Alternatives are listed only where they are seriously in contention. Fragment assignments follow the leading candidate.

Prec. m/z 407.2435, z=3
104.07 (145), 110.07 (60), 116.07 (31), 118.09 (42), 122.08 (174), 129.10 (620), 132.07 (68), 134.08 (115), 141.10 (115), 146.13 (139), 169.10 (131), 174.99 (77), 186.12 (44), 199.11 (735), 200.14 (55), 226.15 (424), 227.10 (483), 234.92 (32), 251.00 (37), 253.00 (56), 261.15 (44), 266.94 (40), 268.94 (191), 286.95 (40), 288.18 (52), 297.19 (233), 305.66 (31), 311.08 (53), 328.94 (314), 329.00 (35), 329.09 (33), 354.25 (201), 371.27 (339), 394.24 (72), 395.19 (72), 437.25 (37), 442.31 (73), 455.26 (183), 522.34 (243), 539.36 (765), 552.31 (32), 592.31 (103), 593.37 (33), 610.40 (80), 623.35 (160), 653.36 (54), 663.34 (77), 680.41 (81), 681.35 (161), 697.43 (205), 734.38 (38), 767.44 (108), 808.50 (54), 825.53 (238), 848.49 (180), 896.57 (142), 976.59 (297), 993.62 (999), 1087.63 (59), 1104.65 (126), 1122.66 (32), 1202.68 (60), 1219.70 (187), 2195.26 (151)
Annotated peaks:
129.10 y1-NH3
141.10 PA-CO internal
146.13 y1
169.10 PA internal
199.11 a2
200.14 AK internal
226.15 PK internal
227.10 b2
297.19 y6-NH3^2
305.66 b6^2
354.25 y3-NH3
371.27 y3
394.24 PAPK internal
395.19 b4
442.31 y4
455.26 PAKSA internal
522.34 y5-NH3
539.36 y5
552.31 PAKSAP internal
592.31 b6-H2O
593.37 y6-NH3
610.40 y6
653.36 a7
663.34 b7-H2O
680.41 y7-NH3
681.35 b7
697.43 y7
808.50 y8-NH3
825.53 y8
896.57 y9
976.59 y10-NH3
993.62 y10
1104.65 y11-H2O
1122.66 y11
Best match: PEPAKSAPAPKK-[-0.9840]
Reliability: 0.99
Runners-up: -
Molecular formula: C55H94N16O15
Calculated mass: 1218.7085 Da
Explained intensity: 74%
Cleavages seen: 10 of 11
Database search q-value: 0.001
Neutral mass: 1218.709 Da
Order not shown by the fragments: P10-K11

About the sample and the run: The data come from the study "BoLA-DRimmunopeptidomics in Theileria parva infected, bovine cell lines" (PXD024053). Sample from Bos taurus. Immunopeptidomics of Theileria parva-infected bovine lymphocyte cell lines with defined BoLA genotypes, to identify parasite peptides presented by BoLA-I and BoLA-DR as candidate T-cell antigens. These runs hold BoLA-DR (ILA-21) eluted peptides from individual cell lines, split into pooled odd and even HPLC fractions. No enzymatic digestion preceded the measurement of these peptides.